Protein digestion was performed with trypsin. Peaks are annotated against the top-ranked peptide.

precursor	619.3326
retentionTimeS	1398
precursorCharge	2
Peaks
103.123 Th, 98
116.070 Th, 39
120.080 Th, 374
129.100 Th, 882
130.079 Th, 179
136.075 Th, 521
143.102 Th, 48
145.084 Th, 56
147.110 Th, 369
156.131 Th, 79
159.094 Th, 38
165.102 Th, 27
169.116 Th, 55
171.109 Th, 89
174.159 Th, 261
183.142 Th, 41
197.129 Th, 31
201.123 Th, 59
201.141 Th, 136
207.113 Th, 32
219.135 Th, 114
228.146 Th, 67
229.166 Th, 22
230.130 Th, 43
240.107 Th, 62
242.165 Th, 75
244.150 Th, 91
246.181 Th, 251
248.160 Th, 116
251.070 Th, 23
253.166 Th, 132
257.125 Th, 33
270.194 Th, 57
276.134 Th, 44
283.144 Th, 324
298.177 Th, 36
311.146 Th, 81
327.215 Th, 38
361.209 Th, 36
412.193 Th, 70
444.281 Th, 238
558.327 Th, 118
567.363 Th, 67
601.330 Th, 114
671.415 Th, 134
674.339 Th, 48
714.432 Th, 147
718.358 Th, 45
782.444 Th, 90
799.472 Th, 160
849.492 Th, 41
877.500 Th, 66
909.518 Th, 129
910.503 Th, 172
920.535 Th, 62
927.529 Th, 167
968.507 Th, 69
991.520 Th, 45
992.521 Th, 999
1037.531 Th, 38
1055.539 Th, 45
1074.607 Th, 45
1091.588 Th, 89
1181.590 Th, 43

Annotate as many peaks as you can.
120.080: imm. F; 136.075: imm. Y; 147.110: y1; 248.160: y2; 283.144: a2; 298.177: int(PVT); 444.281: y4; 558.327: y5; 671.415: y6; 782.444: y7-NH3; 799.472: y7; 909.518: y8-H2O; 910.503: y8-NH3; 927.529: y8; 1074.607: y9

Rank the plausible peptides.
{"YFQQLNPVTK": "confident, 99%"}

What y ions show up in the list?
y1, y2, y4, y5, y6, y7, y8 and y9.